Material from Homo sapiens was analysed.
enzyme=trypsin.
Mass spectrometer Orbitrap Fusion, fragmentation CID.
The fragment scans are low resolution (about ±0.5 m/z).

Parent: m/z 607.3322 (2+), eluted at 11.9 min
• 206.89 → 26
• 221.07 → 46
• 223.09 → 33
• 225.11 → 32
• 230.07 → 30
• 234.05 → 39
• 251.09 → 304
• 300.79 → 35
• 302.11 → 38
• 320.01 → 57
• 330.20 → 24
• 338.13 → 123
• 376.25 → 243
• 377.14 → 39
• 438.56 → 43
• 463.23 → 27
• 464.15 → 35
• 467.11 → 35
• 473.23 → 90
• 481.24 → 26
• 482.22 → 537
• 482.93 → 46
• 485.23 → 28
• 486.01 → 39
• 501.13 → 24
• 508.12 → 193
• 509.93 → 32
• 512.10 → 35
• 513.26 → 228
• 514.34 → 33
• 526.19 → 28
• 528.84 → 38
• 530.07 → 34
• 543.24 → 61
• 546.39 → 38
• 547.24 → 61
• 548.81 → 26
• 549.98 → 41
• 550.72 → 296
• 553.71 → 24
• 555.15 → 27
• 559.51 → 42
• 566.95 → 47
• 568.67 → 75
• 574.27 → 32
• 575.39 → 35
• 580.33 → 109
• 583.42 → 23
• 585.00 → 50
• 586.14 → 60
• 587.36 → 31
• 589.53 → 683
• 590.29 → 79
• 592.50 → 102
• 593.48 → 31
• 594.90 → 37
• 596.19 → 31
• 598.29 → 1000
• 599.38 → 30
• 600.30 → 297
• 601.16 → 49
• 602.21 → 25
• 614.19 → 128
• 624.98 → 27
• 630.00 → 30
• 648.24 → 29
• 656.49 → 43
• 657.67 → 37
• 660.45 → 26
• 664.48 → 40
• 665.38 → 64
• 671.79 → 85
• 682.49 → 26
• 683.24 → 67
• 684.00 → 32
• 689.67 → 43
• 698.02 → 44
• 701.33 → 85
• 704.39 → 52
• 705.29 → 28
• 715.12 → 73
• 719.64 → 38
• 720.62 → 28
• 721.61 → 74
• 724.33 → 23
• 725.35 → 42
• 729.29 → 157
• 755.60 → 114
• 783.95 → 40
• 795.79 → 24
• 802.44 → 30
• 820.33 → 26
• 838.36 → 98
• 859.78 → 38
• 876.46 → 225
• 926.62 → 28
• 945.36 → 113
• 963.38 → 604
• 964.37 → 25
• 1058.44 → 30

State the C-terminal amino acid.
K (lysine).

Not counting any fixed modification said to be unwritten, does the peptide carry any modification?
Yes. Present: a TMT 6/10/11-plex tag on K8.

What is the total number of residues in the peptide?
It contains 8 residues.

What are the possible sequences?
LHSFESHK[TMT6plex] [99%]

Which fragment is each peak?
a2	223.09
b2	251.09
b3	338.13
y1	376.25
y1 isotope	377.14
y6-H2O++	473.23
y6++	482.22
b4	485.23
y2	513.26
y2 isotope	514.34
y7++	550.72
b5-H2O	596.19
p-H2O++	598.29
y3	600.30
y3 isotope	601.16
b5	614.19
b6-H2O	683.24
b6	701.33
y4	729.29
b7-H2O	820.33
b7	838.36
y5	876.46
y6-H2O	945.36
y6	963.38
y6 isotope	964.37

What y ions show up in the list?
y1, y2, y3, y4, y5, y6 and y7.

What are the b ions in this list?
b2, b3, b4, b5, b6 and b7.

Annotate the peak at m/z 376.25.
The peak at m/z 376.25 is assigned to y1, which represents the last residue (K), charge 1+.

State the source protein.
Histone-binding protein RBBP4 (RBBP4, Q09028), residues 310 to 317.